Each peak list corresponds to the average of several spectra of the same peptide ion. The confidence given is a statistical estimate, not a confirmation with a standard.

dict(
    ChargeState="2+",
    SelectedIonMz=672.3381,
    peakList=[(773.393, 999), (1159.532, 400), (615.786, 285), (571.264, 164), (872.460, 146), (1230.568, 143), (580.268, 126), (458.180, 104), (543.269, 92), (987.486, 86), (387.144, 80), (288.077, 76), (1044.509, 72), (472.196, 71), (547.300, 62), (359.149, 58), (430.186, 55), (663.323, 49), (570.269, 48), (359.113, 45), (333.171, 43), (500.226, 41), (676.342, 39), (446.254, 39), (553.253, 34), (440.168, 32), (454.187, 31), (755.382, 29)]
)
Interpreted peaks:
333.171  y3+
446.254  y4+
547.300  y5+
676.342  y6+
773.393  y7+
872.460  y8+
987.486  y9+
1044.509  y10+
1159.532  y11+
580.268  y11++
1230.568  y12+
615.786  y12++
472.196  b5+
571.264  b6+
755.382  y7-H2O+
454.187  b5-H2O+
553.253  b6-H2O+
543.269  a6+
663.323  prec-H2O++
288.077  N[Deamidated]GD internal
359.113  AN[Deamidated]GD internal
387.144  N[Deamidated]GDV internal
570.269  PETIE internal
Candidates:
1. IAN[Deamidated]GDVPETIEGK (prob. 99%)
Modifications: deamidation on N3; Chemical formula: C57H94N14O23; Order not shown by the fragments: E11-K13

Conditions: The sample is from Zea mays. Fragment ions were generated by CID.